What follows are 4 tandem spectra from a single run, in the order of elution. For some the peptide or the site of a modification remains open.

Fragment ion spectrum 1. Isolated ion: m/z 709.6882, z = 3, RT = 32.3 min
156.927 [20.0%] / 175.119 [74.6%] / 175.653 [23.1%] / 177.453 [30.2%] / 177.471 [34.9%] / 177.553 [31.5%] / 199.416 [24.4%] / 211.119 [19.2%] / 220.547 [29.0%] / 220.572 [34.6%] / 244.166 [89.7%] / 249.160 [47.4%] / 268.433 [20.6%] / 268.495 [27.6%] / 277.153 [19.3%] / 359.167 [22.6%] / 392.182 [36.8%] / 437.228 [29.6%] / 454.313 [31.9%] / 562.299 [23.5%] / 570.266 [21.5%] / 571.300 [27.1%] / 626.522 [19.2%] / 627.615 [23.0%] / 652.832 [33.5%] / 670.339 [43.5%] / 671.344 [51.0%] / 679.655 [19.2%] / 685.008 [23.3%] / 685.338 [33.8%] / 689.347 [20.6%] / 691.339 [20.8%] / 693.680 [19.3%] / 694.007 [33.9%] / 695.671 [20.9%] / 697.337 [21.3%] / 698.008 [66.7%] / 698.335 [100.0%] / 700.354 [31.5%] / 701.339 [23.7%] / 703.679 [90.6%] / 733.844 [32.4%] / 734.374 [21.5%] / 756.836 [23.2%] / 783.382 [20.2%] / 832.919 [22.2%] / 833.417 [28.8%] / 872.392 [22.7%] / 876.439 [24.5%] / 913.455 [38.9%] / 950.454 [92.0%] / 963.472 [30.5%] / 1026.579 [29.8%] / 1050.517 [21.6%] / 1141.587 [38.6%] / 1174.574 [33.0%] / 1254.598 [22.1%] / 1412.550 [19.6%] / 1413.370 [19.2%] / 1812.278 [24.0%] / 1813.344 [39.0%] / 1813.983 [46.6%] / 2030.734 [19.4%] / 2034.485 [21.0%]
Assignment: GR[Methyl]GGGGGGFRGFSSGSAVVSGGSR
Estimated probability: 0.40
Peak labels: b16++ = 698.34 | y22++ = 950.45 | prec-H2O+++ = 703.68 | y1 = 175.12 | b11-NH3 = 913.46 | b17++ = 733.84 | y11 = 963.47 | b10++ = 437.23 | b19++ M+1 = 833.42 | y10 = 876.44 | y6 = 562.30 | y4-NH3 = 359.17 | b19++ = 832.92 | y14 = 1254.60 | y12 = 1050.52 | b8 = 570.27 | y15-NH3++ = 697.34 | b18++ = 783.38 | b2-NH3 = 211.12

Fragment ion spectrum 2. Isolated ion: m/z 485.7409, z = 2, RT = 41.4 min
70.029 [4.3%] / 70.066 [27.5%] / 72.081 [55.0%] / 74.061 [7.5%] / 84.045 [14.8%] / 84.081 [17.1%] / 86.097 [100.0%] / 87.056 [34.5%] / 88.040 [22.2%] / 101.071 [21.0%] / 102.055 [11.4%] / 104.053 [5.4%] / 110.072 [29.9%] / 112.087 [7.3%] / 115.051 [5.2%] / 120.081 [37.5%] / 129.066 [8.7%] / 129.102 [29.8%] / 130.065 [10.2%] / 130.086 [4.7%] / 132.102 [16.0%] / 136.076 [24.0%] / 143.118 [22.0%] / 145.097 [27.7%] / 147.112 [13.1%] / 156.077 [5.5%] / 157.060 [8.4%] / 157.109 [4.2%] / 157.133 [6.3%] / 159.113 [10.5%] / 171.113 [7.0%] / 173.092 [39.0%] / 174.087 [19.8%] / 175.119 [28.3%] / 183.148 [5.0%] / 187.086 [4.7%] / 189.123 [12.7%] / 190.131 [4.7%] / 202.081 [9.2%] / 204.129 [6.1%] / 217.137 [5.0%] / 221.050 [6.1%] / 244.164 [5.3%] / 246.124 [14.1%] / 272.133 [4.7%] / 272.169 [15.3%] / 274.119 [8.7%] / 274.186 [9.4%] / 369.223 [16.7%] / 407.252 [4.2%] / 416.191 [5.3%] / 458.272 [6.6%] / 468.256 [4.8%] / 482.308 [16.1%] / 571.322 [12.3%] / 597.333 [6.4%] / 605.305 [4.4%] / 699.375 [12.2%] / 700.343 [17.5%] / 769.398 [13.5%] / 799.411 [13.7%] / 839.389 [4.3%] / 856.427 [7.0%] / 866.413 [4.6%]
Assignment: NSFRYNGL
Estimated probability: 0.55
Peak labels: immonium L/I = 86.10 | immonium F = 120.08 | a1 = 87.06 | immonium Y = 136.08 | a2 = 174.09 | y1 = 132.10 | y6 = 769.40 | y2 = 189.12 | b2 = 202.08 | immonium R-NH3 = 112.09 | y2-H2O = 171.11 | y7 = 856.43 | y5-NH3 = 605.31

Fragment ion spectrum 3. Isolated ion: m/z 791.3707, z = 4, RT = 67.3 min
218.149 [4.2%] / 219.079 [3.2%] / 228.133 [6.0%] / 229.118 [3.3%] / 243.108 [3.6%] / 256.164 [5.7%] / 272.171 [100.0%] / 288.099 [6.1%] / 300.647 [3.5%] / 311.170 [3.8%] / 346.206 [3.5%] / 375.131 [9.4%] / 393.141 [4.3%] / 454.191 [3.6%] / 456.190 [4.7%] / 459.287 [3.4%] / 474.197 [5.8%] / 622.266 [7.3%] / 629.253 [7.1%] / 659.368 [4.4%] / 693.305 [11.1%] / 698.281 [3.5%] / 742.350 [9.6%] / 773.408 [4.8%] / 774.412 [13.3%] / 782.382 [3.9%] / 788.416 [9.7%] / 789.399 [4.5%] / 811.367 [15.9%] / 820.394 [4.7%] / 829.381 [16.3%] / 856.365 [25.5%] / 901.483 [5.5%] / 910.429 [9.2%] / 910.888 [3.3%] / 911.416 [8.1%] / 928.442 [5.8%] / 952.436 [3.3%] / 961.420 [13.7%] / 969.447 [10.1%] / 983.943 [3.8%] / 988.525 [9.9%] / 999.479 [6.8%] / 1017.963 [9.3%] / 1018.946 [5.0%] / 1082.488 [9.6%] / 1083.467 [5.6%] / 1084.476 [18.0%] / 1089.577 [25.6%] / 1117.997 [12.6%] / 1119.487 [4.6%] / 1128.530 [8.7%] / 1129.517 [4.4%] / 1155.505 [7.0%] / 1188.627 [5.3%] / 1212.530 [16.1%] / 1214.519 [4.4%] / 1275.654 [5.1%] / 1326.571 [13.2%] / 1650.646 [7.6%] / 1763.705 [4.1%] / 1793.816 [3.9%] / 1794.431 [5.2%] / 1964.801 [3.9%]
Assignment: AYHEQLSVAEITNACFEPANQM[Oxidation]VKCD[Dehydrated]PR
Estimated probability: 0.30
Alternatives: AYHEQLSVAEITNACFE[Dehydrated]PANQM[Oxidation]VKCDPR (0.05)
Same sequence; the site is what is uncertain.
Peak labels, assuming the first: y2 = 272.17 | b7 = 829.38 | b7-H2O = 811.37 | y17++ = 961.42 | y20++ = 1118.00 | y12++ = 693.31 | b6 = 742.35 | y19++ = 1082.49 | y18++ = 1017.96 | b8-H2O = 910.43 | b10 = 1128.53 | b8-NH3 = 911.42 | b9 = 999.48 | b8 = 928.44 | y4-H2O = 454.19 | int. NQ = 243.11 | y5++ = 300.65 | y16++ = 910.89

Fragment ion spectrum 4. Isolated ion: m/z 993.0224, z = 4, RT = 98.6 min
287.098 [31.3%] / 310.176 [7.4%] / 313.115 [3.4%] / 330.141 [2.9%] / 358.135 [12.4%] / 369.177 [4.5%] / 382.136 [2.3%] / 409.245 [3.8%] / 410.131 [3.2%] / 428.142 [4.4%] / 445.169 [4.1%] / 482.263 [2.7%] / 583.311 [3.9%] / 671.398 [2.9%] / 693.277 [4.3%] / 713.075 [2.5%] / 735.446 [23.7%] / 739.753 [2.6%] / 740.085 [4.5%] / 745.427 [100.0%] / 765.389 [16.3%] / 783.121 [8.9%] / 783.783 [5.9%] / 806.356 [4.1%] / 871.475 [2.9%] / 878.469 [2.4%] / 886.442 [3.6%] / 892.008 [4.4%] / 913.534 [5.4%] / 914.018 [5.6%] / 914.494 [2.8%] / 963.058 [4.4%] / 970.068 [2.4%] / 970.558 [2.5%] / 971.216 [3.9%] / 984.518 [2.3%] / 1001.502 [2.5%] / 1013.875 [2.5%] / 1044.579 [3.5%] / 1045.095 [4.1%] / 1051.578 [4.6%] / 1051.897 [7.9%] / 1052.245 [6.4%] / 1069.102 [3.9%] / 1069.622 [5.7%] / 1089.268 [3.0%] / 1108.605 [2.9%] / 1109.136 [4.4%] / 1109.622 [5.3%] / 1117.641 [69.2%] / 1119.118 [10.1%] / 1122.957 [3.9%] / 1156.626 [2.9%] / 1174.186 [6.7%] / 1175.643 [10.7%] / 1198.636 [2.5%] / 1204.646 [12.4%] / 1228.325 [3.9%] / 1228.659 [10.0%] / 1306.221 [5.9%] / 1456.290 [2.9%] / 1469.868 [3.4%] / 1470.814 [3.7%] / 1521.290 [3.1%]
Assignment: DGNASGTTLLEALDC[Trioxidation]ILPPTRPTDKPLRLPLQDVYK
Estimated probability: 0.85
Elemental formula: C173H286N46O58S
Precursor error: +1.0 ppm
Backbone bonds with an ion: 18 of 35
Peak labels: y19+++ = 745.43 | y19++ = 1117.64 | b3 = 287.10 | y12++ = 735.45 | y32+++ = 1204.65 | b4 = 358.14 | y31+++ = 1175.64 | y33+++ M+1 = 1228.66 | y20+++ = 783.12 | y2 = 310.18 | y20++ = 1174.19 | y22++ = 1306.22 | y27+++ = 1051.58 | b5-NH3 = 428.14 | y15++ = 892.01 | y19-NH3++ = 1109.14 | b5 = 445.17 | y33+++ = 1228.33 | y18++ = 1069.10 | y29+++ = 1122.96 | y3 = 409.25 | y12 = 1469.87 | y28+++ = 1089.27 | a4 = 330.14 | y11++ = 671.40 | y30+++ = 1156.63 | y26+++ = 1013.88 | y18+++ = 713.08 | y16++ = 970.07

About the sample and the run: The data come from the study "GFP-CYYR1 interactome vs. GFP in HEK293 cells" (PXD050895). The sample is from Homo sapiens. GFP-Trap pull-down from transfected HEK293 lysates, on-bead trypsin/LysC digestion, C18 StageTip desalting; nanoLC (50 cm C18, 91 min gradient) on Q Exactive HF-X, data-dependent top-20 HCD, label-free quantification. Experimental condition: strain: HEK293; material: cell lysate; extract: GFP-Trap affinity pull-down. Protease for the digest: trypsin. The mass spectrometer used was Q Exactive HF-X, with HCD as the fragmentation method.